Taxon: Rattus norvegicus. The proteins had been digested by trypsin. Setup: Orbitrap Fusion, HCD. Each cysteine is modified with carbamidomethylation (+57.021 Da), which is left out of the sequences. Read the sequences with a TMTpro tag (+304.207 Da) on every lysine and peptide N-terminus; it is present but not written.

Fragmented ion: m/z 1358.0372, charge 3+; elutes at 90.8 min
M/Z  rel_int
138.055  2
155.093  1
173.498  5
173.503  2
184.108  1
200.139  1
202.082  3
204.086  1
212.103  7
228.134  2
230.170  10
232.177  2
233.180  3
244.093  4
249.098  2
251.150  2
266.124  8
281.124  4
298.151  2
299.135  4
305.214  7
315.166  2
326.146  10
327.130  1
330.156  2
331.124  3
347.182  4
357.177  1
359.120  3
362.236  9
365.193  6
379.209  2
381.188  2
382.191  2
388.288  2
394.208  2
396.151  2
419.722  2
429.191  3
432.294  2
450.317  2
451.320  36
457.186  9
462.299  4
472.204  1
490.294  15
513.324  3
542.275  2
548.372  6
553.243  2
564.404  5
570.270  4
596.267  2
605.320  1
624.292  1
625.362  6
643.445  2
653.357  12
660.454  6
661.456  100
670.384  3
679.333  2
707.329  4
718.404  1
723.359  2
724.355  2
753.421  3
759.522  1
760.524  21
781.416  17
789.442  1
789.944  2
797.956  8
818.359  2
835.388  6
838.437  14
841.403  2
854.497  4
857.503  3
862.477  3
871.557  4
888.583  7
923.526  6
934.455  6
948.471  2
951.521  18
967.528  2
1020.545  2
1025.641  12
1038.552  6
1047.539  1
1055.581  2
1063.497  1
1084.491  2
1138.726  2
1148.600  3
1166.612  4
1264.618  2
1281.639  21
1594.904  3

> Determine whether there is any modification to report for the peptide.
No, none to report.

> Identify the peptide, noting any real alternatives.
GQYQGLSQDPNSLSNLDQDLPNNMIHQVPIK
Confidence in the match: 0.99

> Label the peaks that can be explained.
184.108 internal-PN-CO, 200.139 internal-NL-CO, 202.082 internal-NS, 212.103 internal-PN, 228.134 internal-NL, 244.093 internal-QD, 251.150 internal-IH, 266.124 internal-HQ, 281.124 internal-PNS-H2O, 299.135 internal-PNS, 305.214 whole tag, 315.166 internal-NSL, 326.146 internal-PNN, 327.130 internal-DPN, 331.124 internal-SQD, 357.177 internal-LDQ, 359.120 internal-DQD, 362.236 b1, 365.193 internal-HQV, 379.209 internal-IHQ, 382.191 internal-MIH, 451.320 y1, 457.186 internal-PNNM, 462.299 a2, 472.204 internal-LDQD, 490.294 b2, 513.324 y6++, 564.404 y2, 570.270 internal-PNNMI, 625.362 a3, 643.445 y3-H2O, 653.357 b3, 661.456 y3, 707.329 internal-PNNMIH, 753.421 a4, 760.524 y4, 781.416 b4, 789.442 y11-NH3++, 789.944 y11-NH3++ iso1, 797.956 y11++, 838.437 b5, 854.497 y12++, 871.557 y5-NH3, 888.583 y5, 923.526 a6, 951.521 b6, 967.528 y14-NH3++, 1020.545 b7-H2O, 1025.641 y6, 1038.552 b7, 1138.726 y7, 1148.600 b8-H2O, 1166.612 b8, 1264.618 b9-NH3, 1281.639 b9, 1594.904 y11

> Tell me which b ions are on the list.
b1, b2, b3, b4, b5, b6, b7, b8 and b9.

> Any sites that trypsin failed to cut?
Count: 0.